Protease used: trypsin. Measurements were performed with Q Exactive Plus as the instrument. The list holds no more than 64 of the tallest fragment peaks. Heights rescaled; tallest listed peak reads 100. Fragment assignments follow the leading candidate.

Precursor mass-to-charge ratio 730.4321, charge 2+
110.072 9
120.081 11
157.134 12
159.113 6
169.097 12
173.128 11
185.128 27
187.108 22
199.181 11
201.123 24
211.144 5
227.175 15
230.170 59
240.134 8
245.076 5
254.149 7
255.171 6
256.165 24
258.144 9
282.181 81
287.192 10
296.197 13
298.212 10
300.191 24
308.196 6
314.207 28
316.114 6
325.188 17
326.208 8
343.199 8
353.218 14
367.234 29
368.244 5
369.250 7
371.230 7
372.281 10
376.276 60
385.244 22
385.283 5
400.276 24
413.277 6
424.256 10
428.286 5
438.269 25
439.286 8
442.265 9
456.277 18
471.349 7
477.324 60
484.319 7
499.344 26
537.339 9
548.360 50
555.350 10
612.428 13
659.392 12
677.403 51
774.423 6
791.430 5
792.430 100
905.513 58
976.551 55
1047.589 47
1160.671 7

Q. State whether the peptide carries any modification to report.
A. Yes. To report: a TMT 6/10/11-plex tag on K12.

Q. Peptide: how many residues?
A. 12 residues in total.

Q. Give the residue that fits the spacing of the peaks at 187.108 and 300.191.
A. The two peaks differ by 113.083; this matches leucine or isoleucine (L/I), residue mass 113.084.

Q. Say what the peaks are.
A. y1 (376.276) | y2 (477.324) | y3 (548.360) | y4 (677.403) | y5 (792.430) | y6 (905.513) | y7 (976.551) | y8 (1047.589) | y9 (1160.671) | b2 (187.108) | b3 (300.191) | b4 (413.277) | b6 (555.350) | y4-H2O (659.392) | y5-H2O (774.423) | b2-H2O (169.097) | b3-H2O (282.181) | b6-H2O (537.339) | a2 (159.113) | a4 (385.283) | internal-LA-CO (157.134) | internal-SL-CO (173.128) | internal-LA (185.128) | internal-LL-CO (199.181) | internal-SL (201.123) | internal-LL (227.175) | internal-DE (245.076) | internal-LAA (256.165) | internal-SLL-H2O (296.197) | internal-LLA (298.212) | internal-SLL (314.207) | internal-DEA (316.114) | internal-LLAA (369.250) | internal-SLLA (385.244) | tag ion (230.170)

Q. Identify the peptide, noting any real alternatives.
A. VSLLAAIDEATK[+229.1629]
Confidence: 0.99

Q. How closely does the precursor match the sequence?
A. A theoretical m/z of 730.4321 puts the error at 0.0 ppm.